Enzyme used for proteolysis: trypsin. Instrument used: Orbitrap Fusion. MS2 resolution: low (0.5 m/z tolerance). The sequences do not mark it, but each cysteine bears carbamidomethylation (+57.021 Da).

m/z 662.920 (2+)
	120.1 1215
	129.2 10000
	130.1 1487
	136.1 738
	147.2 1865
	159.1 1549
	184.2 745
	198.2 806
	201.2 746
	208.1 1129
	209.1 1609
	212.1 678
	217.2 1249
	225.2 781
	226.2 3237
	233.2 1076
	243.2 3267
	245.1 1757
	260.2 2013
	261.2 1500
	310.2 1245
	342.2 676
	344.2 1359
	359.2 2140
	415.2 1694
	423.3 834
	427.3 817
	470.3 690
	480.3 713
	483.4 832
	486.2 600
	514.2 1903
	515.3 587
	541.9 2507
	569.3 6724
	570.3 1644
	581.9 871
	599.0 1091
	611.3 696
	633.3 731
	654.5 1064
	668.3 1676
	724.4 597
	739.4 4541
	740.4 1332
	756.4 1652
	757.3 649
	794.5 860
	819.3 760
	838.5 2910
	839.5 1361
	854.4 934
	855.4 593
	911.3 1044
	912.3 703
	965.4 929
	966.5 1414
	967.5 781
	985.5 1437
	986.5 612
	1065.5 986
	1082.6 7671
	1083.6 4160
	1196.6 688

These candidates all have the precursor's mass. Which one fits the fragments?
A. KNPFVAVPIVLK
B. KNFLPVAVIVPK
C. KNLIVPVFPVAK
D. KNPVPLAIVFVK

A

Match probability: 99%
Peak identities:
imm(F): 120.1
y1: 147.2
b2-18: 225.2
b2-17: 226.2
b2: 243.2
y2: 260.2
y3-17: 342.2
y3: 359.2
b8^2: 427.3
b4-17: 470.3
y10^2: 541.9
y5: 569.3
y5 M+1: 570.3
y11^2: 599.0
y6: 668.3
y7: 739.4
y7 M+1: 740.4
b7: 756.4
b7 M+1: 757.3
y8: 838.5
y8 M+1: 839.5
b9: 966.5
b9 M+1: 967.5
y9: 985.5
y9 M+1: 986.5
b10: 1065.5
y10: 1082.6
y10 M+1: 1083.6
y11: 1196.6